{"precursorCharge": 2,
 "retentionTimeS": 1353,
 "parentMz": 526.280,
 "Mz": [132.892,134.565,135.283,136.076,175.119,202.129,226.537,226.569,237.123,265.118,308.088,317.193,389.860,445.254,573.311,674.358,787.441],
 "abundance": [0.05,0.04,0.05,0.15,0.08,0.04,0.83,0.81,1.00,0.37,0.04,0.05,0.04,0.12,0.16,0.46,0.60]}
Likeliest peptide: TYLTQQAAR
Match confidence: almost certain, 99%
PTMs: none
Molecular formula: C45H74N14O15
Theoretical neutral mass: 1050.5458 Da
Precursor neutral mass: 1050.545 Da
Fragment assignments: 175.12 = y1, 317.19 = y3, 445.25 = y4, 573.31 = y5, 674.36 = y6, 787.44 = y7, 265.12 = b2, 237.12 = a2, 136.08 = Y immonium

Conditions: Sample conditions: organism: Fervidobacterium sp; strain: DSM 21710; genome: CP126500. Protein cleavage by trypsin. MS used: Orbitrap Exploris 480.